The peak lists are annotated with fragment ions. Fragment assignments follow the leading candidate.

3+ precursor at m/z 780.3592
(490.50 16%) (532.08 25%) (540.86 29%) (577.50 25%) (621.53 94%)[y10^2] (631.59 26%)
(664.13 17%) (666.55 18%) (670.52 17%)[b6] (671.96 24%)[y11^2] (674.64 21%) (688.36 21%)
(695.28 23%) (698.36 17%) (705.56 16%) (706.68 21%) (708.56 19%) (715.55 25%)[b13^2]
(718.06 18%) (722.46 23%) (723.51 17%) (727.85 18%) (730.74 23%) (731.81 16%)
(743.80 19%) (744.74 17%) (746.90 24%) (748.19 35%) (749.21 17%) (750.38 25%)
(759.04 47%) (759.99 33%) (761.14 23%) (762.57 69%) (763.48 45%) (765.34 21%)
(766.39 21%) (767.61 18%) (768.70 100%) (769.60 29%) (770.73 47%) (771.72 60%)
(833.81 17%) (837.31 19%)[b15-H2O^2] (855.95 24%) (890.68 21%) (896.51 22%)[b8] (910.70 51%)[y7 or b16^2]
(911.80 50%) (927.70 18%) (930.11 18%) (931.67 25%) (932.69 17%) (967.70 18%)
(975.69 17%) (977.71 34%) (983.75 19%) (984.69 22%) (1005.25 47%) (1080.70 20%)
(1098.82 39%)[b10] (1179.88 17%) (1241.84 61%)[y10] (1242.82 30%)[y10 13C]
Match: QAHEM[Oxidation]GLITTPYAFNEEESR, fairly high, 90%
PTMs: oxidation on M5
Elemental formula: C100H151N27O36S
Error: +0.9 ppm
Intensity explained: 21%
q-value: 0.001
Precursor neutral mass: 2338.056 Da

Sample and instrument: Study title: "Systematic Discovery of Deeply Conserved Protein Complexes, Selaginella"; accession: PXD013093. Species of origin: Selaginella moellendorffii. The sample: run type: fraction series; material: green tissue; extract: native protein extract, size exclusion chromatography; fraction: SEC fraction 05. Proteins were digested with trypsin. Instrument = Orbitrap Fusion Lumos. Fragments were measured at unit resolution, so match them within 0.5 m/z.